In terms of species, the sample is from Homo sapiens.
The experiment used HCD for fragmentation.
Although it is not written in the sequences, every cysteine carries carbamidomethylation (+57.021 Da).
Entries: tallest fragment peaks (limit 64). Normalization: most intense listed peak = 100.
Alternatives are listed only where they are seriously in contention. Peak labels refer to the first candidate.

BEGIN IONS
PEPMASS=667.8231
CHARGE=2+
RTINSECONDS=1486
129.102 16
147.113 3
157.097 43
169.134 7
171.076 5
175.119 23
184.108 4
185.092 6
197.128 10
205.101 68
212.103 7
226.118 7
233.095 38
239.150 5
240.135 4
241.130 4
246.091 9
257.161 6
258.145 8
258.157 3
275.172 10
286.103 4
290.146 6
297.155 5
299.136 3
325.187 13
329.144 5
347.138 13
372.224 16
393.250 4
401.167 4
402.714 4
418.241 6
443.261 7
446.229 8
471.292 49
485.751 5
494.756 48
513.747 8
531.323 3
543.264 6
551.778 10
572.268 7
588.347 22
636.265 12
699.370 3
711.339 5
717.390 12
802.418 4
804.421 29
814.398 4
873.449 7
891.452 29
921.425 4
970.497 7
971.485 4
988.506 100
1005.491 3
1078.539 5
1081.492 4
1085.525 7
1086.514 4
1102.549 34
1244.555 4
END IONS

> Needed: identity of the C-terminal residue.
R, that is, arginine.

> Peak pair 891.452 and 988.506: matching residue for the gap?
gap=97.054; residue=proline (P); residue mass=97.053

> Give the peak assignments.
y1 +R (175.119), y2 +D (290.146), y3 +K (418.241), y4 +L (531.323), y5 +G (588.347), y6 +E (717.390), y7 +S (804.421), y7++ (402.714), y8 +S (891.452), y8++ (446.229), y9 +P (988.506), y9++ (494.756), y10 +N (1102.549), y10++ (551.778), b2 +TM (233.095), b3 +N (347.138), y8-H2O (873.449), y9-H2O (970.497), y9-NH3 (971.485), y9-H2O++ (485.751), y10-NH3 (1085.525), y10-NH3++ (543.264), a2 (205.101), int(PS-CO) (157.097), int(NP-CO) (184.108), int(PS) (185.092), int(NP) (212.103), int(MN) (246.091), int(NPS) (299.136), int(PSSE) (401.167)

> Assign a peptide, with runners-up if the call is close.
TMNPSSEGLKDR
Estimated confidence: high, 99%

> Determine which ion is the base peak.
The peak at m/z 988.506 is the ion y9, which here means the last 9 residues (PSSEGLKDR), charge 1+.

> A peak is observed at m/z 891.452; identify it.
Peak m/z 891.452 -> y8: the last 8 residues (SSEGLKDR), charge 1+.

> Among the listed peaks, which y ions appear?
y1, y2, y3, y4, y5, y6, y7, y8, y9 and y10.